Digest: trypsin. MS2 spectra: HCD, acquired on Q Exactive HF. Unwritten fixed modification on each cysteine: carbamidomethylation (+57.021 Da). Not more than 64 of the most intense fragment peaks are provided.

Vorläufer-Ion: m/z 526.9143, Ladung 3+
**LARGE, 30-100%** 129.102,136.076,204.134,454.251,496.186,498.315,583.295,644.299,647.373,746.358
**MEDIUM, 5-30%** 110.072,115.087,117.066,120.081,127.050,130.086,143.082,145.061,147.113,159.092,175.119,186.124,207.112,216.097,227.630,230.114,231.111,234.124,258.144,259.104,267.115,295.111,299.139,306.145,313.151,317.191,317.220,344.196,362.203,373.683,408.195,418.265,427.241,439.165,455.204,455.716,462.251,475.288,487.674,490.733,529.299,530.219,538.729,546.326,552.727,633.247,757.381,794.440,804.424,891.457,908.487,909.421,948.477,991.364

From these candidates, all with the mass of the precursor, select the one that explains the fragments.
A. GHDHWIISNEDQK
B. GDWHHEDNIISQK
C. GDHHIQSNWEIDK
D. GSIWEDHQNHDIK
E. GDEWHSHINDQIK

B, peptide GDWHHEDNIISQK. Matched b and y ions stand at 2 for A, 7 for B, 1 for C, 4 for D and 2 for E.

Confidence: 99%
Fragment matches: 110.07 [imm H], 129.10 [y1-H2O+], 130.09 [y1-NH3+], 145.06 [a2+], 147.11 [y1+], 159.09 [imm W], 258.14 [y2-NH3+], 344.20 [y3-H2O+], 362.20 [y3+], 439.17 [b7++], 475.29 [y4+], 487.67 [b8-NH3++], 552.73 [b9++], 633.25 [b5+], 991.36 [b8+]
Probable second peptide in the scan: SGNFTQTIGK/2 at m/z 526.77, with 204.13 [y2+], 259.10 [b3+], 317.22 [y3+], 418.27 [y4+], 546.33 [y5+], 647.37 [y6+], 794.44 [y7+], 908.49 [y8+]